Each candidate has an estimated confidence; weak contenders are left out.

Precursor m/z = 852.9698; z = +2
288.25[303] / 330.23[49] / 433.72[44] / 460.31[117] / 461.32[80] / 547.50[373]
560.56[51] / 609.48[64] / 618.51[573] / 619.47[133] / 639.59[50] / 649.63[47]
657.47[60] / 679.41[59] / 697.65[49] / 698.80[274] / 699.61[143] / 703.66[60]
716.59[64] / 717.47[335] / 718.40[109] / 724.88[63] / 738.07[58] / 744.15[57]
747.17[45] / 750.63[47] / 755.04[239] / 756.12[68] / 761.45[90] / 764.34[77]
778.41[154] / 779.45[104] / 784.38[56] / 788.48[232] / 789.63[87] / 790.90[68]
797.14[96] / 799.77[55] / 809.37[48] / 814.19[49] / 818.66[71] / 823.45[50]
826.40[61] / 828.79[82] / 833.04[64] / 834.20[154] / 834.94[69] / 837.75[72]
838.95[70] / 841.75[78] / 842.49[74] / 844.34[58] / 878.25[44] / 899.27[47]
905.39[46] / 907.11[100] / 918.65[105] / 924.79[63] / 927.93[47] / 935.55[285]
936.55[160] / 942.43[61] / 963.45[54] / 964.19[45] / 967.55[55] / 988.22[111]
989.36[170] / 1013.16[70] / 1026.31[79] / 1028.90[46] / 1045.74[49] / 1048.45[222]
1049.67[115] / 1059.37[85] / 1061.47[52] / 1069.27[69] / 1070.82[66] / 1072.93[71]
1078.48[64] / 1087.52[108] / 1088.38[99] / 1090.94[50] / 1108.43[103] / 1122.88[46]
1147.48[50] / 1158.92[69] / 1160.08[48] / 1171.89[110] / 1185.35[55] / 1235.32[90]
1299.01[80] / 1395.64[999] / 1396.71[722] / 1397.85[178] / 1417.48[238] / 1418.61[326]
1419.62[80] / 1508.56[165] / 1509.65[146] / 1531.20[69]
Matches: {"VPIPSYLFAVASGDIR": "99%"}
Mods: none
Monoisotopic mass: 1703.9247 Da
Error: +0.2 ppm
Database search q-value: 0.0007
Protein: Leukotriene A4 hydrolase (LEL_00005, A0A168JHY7)
Fragment matches: y2 +IR at 288.25 | y4 +GD at 460.31 | y5 +S at 547.50 | y6 +A at 618.51 | y7 +V at 717.47 | y8 +A at 788.48 | y9 +F at 935.55 | y10 +L at 1048.45 | y13 +PSY at 1395.64 | y13(2+) at 698.80 | y14(2+) +I at 755.04 | b6 at 657.47 | b10 at 1087.52 | y6+i at 619.47 | y7+i at 718.40 | y8+i at 789.63 | y9+i at 936.55 | y13+i at 1396.71

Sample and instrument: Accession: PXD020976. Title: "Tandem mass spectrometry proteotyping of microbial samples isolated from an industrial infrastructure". Protease for the digest: trypsin. The data come from LTQ Orbitrap. Fragments were measured at unit resolution, so match them within 0.5 m/z.